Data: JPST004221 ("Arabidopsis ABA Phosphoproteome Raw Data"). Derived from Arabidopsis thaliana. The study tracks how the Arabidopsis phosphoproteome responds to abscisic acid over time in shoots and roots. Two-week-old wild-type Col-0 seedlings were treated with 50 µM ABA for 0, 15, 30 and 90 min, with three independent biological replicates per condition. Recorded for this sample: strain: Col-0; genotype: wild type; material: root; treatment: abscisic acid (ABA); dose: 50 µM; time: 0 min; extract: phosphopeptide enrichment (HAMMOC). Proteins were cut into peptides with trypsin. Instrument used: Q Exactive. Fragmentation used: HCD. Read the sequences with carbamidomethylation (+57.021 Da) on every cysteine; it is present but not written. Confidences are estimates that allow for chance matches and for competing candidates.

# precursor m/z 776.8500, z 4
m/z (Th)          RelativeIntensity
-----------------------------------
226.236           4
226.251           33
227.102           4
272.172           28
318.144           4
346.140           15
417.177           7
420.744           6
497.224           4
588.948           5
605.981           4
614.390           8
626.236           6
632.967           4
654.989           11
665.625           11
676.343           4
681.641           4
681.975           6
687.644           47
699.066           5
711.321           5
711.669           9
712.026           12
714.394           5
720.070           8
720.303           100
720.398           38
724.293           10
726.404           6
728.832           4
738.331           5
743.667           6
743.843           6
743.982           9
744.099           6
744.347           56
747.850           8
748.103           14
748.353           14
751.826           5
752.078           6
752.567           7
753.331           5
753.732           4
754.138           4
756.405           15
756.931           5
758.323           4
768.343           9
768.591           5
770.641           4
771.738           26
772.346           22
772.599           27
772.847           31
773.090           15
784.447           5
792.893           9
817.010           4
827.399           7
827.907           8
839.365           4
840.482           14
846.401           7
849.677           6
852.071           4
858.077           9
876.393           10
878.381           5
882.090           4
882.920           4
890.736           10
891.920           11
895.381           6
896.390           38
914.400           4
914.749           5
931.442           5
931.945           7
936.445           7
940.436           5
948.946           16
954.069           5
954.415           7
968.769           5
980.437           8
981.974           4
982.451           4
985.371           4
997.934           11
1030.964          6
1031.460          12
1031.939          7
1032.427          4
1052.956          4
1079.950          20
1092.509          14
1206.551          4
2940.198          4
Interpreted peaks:
896.390 → b9-H2O
772.847 → p-NH3 4+ isotope
772.599 → p-NH3 4+
772.346 → p-H2O 4+
948.946 → y17-H3PO4 2+
346.140 → b3-H2O
1092.509 → b11-H2O
840.482 → y7
997.934 → y17 2+
665.625 → y17 3+
891.920 → y16-H3PO4 2+
890.736 → y24 3+
876.393 → y15 2+
792.893 → y14 2+
614.390 → y5
827.907 → y15-H3PO4 2+ isotope
417.177 → b4-H2O
827.399 → y15-H3PO4 2+
726.404 → y6-NH3
420.744 → y7 2+
968.769 → y26 3+
1206.551 → b12-H2O
839.365 → b8-H2O
497.224 → b10-H2O 2+
914.400 → b9
Candidate: EAYAPHTSGPVNES[Phospho]GGEDEKEPEPELKK (fairly high, 90%)
Precursor error: +1.6 ppm
Intensity explained: 28%
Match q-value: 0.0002
Neutral mass: 3103.371 Da
Order not shown by the fragments: E1-A2, Y3-A4, P5-G9, P10-V11, N12-E13, G15-E21, P22-E23, P24-K28